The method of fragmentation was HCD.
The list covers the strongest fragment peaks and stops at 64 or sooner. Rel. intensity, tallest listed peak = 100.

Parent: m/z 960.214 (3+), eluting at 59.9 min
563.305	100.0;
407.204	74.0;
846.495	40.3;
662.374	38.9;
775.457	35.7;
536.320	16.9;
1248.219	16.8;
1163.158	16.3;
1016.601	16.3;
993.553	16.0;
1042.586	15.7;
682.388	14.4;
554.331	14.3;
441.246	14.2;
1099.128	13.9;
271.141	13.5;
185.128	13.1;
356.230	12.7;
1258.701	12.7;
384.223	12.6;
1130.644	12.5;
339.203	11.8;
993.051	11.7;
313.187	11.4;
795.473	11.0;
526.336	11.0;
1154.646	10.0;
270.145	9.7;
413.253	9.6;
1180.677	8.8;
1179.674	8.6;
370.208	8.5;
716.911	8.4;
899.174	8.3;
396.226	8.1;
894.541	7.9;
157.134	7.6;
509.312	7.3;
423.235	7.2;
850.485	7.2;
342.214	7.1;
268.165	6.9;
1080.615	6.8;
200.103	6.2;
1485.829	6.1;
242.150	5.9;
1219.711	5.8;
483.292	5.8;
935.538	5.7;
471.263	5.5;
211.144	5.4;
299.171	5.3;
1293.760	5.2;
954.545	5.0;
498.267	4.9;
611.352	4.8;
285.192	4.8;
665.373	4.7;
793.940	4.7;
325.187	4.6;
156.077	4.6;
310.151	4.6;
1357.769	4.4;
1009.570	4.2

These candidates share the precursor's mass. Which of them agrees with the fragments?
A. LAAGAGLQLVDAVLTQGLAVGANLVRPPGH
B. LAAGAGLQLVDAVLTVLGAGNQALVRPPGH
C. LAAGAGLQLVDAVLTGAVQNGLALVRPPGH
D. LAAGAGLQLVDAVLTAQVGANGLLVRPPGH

Candidate C: LAAGAGLQLVDAVLTGAVQNGLALVRPPGH. Count of matched b and y ions: 28 for A, 28 for B, 31 for C and 28 for D.

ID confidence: confident
Peak identities: 156.08: y1; 310.15: y3; 407.20: y4; 563.31: y5; 662.37: y6; 775.46: y7; 846.50: y8; 1016.60: y10; 1130.64: y11; 1258.70: y12; 1357.77: y13; 1485.83: y15; 793.94: y16²⁺; 850.49: y17²⁺; 935.54: y19²⁺; 993.05: y20²⁺; 1042.59: y21²⁺; 1099.13: y22²⁺; 1163.16: y23²⁺; 1248.22: y25²⁺; 185.13: b2; 313.19: b4; 384.22: b5; 441.25: b6; 554.33: b7; 682.39: b8; 795.47: b9; 894.54: b10; 1009.57: b11; 1080.62: b12; 1179.67: b13; 1154.65: y23-NH3²⁺; 423.24: b6-H2O; 536.32: b7-H2O; 157.13: a2; 285.19: a4; 356.23: a5; 413.25: a6; 526.34: a7; 954.55: precursor-NH3³⁺; 200.10: internal AAG; 242.15: internal LQ; 271.14: internal AAGA; 299.17: internal GLQ; 370.21: internal AGLQ; 993.55: y20²⁺ M+1; 1180.68: b13 M+1